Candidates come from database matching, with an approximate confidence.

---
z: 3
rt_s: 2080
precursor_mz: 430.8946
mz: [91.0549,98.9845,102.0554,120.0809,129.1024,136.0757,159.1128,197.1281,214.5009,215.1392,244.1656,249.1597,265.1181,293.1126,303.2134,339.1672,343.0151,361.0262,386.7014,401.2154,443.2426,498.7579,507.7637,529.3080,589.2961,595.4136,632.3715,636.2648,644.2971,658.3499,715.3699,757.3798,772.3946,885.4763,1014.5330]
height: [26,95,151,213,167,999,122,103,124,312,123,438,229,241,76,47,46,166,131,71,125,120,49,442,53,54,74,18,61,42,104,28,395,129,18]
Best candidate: LYELGGEPERK
Confidence: 99%
Also possible: -
Modified residues: none
Calculated mass: 1289.6616 Da
Mass error: +0.3 ppm
Matched intensity: 70%
Bonds covered: 8 of 10
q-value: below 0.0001
Organism: Mus musculus
Residues whose order the peaks leave open: P8-E9, R10-K11
Ions assigned:
Imm-Y: 136.0757
y4: 529.3080
a2: 249.1597
y7: 772.3946
internal YE: 293.1126
internal YE-CO: 265.1181
y1-H2O: 129.1024
Imm-E: 102.0554
y7 2+: 386.7014
y8: 885.4763
y8 2+: 443.2426
y9-H2O 2+: 498.7579
y6: 715.3699
y2: 303.2134
y10 2+: 589.2961
y9 2+: 507.7637
y5: 658.3499

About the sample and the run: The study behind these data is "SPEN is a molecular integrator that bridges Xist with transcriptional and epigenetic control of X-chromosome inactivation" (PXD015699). The sample was taken from Mus musculus. The sample: material: nuclear extract; extract: GFP-trap immunoprecipitate. Proteolytic enzyme: trypsin. The peptide ions were fragmented by HCD; the mass spectrometer was Q Exactive HF-X.